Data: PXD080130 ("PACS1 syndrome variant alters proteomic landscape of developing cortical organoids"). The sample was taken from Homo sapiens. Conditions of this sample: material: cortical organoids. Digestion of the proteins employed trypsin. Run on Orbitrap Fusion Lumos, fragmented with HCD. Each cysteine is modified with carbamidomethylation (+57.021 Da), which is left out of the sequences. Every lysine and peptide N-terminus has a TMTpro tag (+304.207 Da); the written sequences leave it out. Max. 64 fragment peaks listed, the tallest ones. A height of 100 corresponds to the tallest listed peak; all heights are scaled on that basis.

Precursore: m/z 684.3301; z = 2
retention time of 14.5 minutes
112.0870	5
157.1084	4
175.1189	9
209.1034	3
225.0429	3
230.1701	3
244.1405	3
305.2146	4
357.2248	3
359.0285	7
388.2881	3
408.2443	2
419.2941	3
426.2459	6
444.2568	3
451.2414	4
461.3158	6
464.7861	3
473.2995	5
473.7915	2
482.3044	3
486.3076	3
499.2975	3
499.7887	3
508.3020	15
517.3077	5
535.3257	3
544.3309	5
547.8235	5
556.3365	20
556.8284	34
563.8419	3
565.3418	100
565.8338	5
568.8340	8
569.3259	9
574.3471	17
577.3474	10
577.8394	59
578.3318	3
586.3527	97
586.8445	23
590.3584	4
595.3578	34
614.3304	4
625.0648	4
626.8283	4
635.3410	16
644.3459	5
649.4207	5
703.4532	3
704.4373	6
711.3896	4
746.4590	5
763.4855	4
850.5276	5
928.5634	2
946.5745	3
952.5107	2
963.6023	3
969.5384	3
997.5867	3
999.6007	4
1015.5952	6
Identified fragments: 635.3410 = p-98^2 | 175.1189 = y1 | 461.3158 = b1 | 112.0870 = imm. R-17 | 746.4590 = b3 | 590.3584 = b2 | 305.2146 = intact tag | 157.1084 = y1-18 | 464.7861 = b5-98^2 | 357.2248 = y3-98 | 244.1405 = y2-98 | 408.2443 = b4-98^2 | 928.5634 = b5-98
Best hit: RERS[+79.9663]LS[+79.9663]R
Probability correct: 90%
Monoisotopic mass: 1366.6444 Da
Mass error: +0.9 ppm
Intensity explained: 10%
Cleavages seen: 4 of 6
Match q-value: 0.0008
From protein: Serine/arginine-rich splicing factor 3 (SRSF3, P84103)
Position in protein: 135-141
Organism: Homo sapiens
Precursor neutral mass: 1366.646 Da
Residues whose order the peaks leave open: S4-S6